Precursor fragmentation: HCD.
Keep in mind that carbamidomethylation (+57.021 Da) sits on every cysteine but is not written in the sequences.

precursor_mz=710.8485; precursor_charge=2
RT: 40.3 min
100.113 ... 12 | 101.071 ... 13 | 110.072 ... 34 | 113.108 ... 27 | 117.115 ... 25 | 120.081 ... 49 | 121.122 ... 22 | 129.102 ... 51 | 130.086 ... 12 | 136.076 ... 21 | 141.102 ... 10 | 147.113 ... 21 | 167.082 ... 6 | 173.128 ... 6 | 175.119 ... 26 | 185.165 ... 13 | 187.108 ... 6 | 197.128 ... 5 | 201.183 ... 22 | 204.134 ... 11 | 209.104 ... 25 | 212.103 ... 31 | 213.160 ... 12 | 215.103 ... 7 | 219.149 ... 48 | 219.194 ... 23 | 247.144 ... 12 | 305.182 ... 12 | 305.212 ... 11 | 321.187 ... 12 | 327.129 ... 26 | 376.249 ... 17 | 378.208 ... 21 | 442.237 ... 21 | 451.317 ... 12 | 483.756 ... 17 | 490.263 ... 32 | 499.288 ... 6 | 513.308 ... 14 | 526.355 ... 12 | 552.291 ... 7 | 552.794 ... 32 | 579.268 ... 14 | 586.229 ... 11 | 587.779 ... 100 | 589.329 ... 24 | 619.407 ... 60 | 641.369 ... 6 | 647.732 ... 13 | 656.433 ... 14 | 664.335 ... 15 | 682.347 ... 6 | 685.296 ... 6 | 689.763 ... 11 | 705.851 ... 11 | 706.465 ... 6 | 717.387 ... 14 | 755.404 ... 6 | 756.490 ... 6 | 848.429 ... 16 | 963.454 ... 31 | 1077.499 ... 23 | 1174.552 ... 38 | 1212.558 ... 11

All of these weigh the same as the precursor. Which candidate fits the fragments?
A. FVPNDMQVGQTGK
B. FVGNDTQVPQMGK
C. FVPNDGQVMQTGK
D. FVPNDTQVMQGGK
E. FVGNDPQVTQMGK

Answer: A

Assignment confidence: very high, 99%
Identified fragments: 587.779 y11²⁺; 129.102 y1-H2O; 120.081 Imm-F; 219.149 a2; 1174.552 y11; 490.263 y5; 963.454 y9; 327.129 int(PND); 589.329 y6; 1077.499 y10; 147.113 y1; 848.429 y8; 717.387 y7; 579.268 y11-NH3²⁺; 101.071 Imm-Q; 130.086 y1-NH3; 305.182 y3; 247.144 b2; 204.134 y2; 586.229 int(PNDMQ); 187.108 y2-NH3; 685.296 int(PNDMQV)